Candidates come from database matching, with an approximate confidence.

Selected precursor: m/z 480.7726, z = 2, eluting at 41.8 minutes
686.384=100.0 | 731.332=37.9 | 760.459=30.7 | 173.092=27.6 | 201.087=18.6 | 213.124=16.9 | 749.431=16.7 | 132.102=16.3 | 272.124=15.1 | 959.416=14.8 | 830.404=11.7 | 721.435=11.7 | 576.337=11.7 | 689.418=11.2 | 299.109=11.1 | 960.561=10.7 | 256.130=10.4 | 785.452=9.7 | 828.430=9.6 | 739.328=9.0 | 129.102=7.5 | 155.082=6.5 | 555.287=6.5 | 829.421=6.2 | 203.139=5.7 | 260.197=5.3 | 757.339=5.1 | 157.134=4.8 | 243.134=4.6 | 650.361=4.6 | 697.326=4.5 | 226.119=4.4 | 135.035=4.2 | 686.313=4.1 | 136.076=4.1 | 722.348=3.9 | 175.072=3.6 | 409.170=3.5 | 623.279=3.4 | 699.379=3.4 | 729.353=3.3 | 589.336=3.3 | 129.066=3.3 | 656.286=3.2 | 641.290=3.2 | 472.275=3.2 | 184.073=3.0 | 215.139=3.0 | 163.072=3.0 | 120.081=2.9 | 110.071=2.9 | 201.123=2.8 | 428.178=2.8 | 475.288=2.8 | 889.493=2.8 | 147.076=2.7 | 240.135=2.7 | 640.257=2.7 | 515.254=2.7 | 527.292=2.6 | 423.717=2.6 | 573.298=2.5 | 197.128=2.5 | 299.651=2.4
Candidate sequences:
  AEAITSQKL	confident, 99%
Mods: none
Theoretical neutral mass: 959.5288 Da
Error: +2.0 ppm
Bond coverage: 7 of 8
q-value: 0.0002
Protein: Calpain-8 (CAPN8, A6NHC0)
Position in protein: 250-258
Neutral mass: 959.531 Da
Matched peaks:
686.384=100.0 = n/a | 731.332=37.9 = n/a | 760.459=30.7 = y7 | 173.092=27.6 = a2 | 201.087=18.6 = b2 | 213.124=16.9 = n/a | 749.431=16.7 = n/a | 132.102=16.3 = y1 | 272.124=15.1 = b3 | 959.416=14.8 = n/a | 830.404=11.7 = n/a | 721.435=11.7 = n/a | 576.337=11.7 = y5 | 689.418=11.2 = y6 | 299.109=11.1 = n/a | 960.561=10.7 = n/a | 256.130=10.4 = n/a | 785.452=9.7 = n/a | 828.430=9.6 = n/a | 739.328=9.0 = n/a | 129.102=7.5 = n/a | 155.082=6.5 = n/a | 555.287=6.5 = n/a | 829.421=6.2 = n/a | 203.139=5.7 = n/a | 260.197=5.3 = y2 | 757.339=5.1 = n/a | 157.134=4.8 = n/a | 243.134=4.6 = n/a | 650.361=4.6 = n/a | 697.326=4.5 = n/a | 226.119=4.4 = n/a | 135.035=4.2 = n/a | 686.313=4.1 = n/a | 136.076=4.1 = n/a | 722.348=3.9 = n/a | 175.072=3.6 = n/a | 409.170=3.5 = n/a | 623.279=3.4 = n/a | 699.379=3.4 = n/a | 729.353=3.3 = n/a | 589.336=3.3 = n/a | 129.066=3.3 = n/a | 656.286=3.2 = n/a | 641.290=3.2 = n/a | 472.275=3.2 = n/a | 184.073=3.0 = n/a | 215.139=3.0 = n/a | 163.072=3.0 = n/a | 120.081=2.9 = n/a | 110.071=2.9 = n/a | 201.123=2.8 = n/a | 428.178=2.8 = n/a | 475.288=2.8 = y4 | 889.493=2.8 = y8 | 147.076=2.7 = n/a | 240.135=2.7 = n/a | 640.257=2.7 = n/a | 515.254=2.7 = n/a | 527.292=2.6 = n/a | 423.717=2.6 = n/a | 573.298=2.5 = n/a | 197.128=2.5 = n/a | 299.651=2.4 = n/a

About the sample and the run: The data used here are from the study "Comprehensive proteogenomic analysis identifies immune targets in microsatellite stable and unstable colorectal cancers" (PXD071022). The specimen is from Homo sapiens. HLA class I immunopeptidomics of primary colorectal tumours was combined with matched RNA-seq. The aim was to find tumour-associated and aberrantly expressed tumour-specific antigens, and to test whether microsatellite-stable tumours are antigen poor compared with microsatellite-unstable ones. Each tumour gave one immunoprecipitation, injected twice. Sample conditions: material: primary tumor tissue (large intestine); clinical group: colorectal adenocarcinoma; extract: HLA class I peptides (W6/32 immunoprecipitation). Digestion: none; peptides measured without protease treatment. Mass spectrometer: Orbitrap Ascend.